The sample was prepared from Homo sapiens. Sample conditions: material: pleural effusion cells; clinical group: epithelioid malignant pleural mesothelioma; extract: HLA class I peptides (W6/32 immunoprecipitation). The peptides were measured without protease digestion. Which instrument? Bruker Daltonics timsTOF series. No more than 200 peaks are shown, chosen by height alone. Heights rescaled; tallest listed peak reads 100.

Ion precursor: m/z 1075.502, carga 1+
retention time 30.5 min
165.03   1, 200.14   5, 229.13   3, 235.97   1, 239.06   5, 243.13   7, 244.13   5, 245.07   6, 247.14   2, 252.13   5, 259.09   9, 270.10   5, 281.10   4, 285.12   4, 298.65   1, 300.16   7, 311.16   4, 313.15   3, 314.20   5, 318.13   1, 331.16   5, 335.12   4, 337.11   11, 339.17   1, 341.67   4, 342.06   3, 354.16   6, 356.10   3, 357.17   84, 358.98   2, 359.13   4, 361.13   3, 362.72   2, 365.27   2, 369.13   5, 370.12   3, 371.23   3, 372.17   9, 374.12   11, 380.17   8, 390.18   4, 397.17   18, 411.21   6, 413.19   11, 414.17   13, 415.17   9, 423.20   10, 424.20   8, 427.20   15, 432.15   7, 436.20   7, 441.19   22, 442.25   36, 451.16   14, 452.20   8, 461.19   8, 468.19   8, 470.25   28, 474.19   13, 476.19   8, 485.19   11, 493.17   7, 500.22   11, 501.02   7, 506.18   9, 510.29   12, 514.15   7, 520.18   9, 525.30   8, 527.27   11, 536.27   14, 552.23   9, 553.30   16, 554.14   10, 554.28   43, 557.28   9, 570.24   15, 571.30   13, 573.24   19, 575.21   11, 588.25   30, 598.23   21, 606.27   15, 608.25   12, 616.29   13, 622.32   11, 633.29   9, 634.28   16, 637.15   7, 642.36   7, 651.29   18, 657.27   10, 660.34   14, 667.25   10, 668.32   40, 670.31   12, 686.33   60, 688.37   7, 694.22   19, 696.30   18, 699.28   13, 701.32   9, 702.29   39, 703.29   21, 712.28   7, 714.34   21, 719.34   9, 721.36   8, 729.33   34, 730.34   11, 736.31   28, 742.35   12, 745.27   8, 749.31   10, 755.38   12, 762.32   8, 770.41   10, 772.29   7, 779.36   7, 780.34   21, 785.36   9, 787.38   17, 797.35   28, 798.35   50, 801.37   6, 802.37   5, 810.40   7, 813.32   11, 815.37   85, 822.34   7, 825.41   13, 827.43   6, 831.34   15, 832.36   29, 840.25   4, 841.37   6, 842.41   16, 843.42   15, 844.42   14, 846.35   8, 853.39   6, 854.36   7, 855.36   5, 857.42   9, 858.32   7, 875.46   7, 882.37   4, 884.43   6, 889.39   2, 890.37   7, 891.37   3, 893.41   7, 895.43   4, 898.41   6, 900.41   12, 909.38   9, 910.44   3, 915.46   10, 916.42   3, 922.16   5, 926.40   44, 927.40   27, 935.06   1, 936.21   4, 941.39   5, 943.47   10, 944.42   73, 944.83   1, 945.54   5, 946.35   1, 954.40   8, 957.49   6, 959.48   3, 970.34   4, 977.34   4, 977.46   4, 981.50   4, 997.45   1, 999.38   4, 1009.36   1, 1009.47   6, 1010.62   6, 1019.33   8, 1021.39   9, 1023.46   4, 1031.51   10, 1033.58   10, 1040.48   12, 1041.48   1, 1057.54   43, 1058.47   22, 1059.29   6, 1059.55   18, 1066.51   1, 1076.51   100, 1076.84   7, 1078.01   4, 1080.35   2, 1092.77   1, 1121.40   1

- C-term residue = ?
  Residue: leucine or isoleucine (L/I).

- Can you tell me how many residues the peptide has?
  Its length is 9 residues.

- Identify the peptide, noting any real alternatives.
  {"LENLTDEEL": "99%"}

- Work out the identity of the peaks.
  243.13 -> b2, 356.10 -> int DEE-H2O, 357.17 -> b3, 372.17 -> y3-H2O, 374.12 -> int DEE, 390.18 -> y3, 470.25 -> b4, 553.30 -> b5-H2O, 554.28 -> b5-NH3, 571.30 -> b5, 588.25 -> y5-H2O, 606.27 -> y5, 668.32 -> b6-H2O, 686.33 -> b6, 701.32 -> y6-H2O, 719.34 -> y6, 787.38 -> a7, 797.35 -> b7-H2O, 798.35 -> b7-NH3, 815.37 -> b7, 916.42 -> a8, 926.40 -> b8-H2O, 927.40 -> b8-H2O 13C, 944.42 -> b8, 1058.47 -> prec-NH3

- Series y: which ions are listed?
  y3, y5 and y6.

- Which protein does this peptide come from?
  Ubiquitin carboxyl-terminal hydrolase 9X (USP9X, Q93008), residues 286 to 294; number of other genes with the same peptide: 1.

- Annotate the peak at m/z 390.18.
  m/z 390.18 is y3: the last 3 residues (EEL), charge 1+.

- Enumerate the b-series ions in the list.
  b2, b3, b4, b5, b6, b7 and b8.